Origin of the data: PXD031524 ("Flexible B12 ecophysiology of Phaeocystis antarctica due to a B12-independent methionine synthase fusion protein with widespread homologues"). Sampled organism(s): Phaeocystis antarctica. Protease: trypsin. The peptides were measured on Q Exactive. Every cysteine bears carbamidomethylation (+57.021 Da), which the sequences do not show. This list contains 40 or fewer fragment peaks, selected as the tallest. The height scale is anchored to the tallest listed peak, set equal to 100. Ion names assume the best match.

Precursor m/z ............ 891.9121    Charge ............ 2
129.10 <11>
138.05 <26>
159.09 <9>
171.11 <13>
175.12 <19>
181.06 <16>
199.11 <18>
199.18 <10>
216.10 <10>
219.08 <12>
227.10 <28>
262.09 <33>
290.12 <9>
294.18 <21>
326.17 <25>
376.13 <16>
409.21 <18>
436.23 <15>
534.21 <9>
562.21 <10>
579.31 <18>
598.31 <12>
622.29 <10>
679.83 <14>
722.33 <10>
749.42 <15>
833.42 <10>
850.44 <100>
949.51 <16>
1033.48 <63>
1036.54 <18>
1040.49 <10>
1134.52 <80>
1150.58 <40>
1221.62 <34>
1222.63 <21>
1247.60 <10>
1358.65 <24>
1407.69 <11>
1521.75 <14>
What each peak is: 159.09: imm(W); 175.12: y1; 262.09: b2; 376.13: b3; 534.21: a4; 562.21: b4; 833.42: y7-NH3; 850.44: y7; 949.51: y8; 1036.54: y9; 1150.58: y10; 1221.62: y11; 1407.69: y12; 1521.75: y13
Candidate: NM(ox)NWANSVPTYQVSR (0.99)
Modified residues: oxidation on M2
Calculated mass: 1781.8155 Da
Bonds covered: 8 of 14
Source protein: 2-oxoacid dehydrogenase acyltransferase catalytic domain-containing protein (PANT1444_LOCUS6240, A0A7S0ECH2)
Measured neutral mass: 1781.810 Da
Order not shown by the fragments: N1-M2, P9-S14